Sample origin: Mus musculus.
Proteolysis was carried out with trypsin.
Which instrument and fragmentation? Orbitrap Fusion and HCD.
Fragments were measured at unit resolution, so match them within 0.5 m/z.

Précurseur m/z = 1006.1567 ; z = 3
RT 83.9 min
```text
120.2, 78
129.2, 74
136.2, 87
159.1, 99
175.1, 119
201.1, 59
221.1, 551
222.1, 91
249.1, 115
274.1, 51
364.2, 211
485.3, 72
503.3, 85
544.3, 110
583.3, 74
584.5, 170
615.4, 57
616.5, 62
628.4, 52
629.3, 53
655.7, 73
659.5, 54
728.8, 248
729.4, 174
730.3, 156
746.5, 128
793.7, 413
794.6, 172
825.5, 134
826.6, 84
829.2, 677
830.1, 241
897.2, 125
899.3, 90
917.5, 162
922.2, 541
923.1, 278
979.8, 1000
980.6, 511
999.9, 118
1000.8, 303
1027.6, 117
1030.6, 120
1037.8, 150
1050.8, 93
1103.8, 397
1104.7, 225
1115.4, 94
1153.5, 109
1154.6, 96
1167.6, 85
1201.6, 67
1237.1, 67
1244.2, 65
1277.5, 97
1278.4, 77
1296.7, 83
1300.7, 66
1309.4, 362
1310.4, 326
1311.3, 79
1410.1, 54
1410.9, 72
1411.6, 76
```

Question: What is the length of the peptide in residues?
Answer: Residues: 24.

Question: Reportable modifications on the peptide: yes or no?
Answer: None.

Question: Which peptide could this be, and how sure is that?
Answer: RQWQGIEAIFEAYQEHIEEQNLER
ID confidence: confident, 98%

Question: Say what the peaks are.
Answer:
* 175.1 = y(1)
* 659.5 = y(5)
* 917.5 = y(7)
* 1030.6 = y(8)
* 1167.6 = y(9)
* 584.5 = y(9)++
* 1296.7 = y(10)
* 485.3 = b(8)++
* 615.4 = b(10)++
* 1050.8 = b(17)++
* 1300.7 = b(21)++
* 1411.6 = b(12)-H2O
* 129.2 = a(1)
* 628.4 = a(5)
* 899.3 = y(7)-H2O or b(22)-H2O+++
* 1115.4 = b(18)++ or y(18)-H2O++
* 120.2 = F immonium
* 136.2 = Y immonium
* 159.1 = W immonium

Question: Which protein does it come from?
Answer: Genetic suppressor element 1 (Gse1, Q3U3C9), residues 1117 to 1140.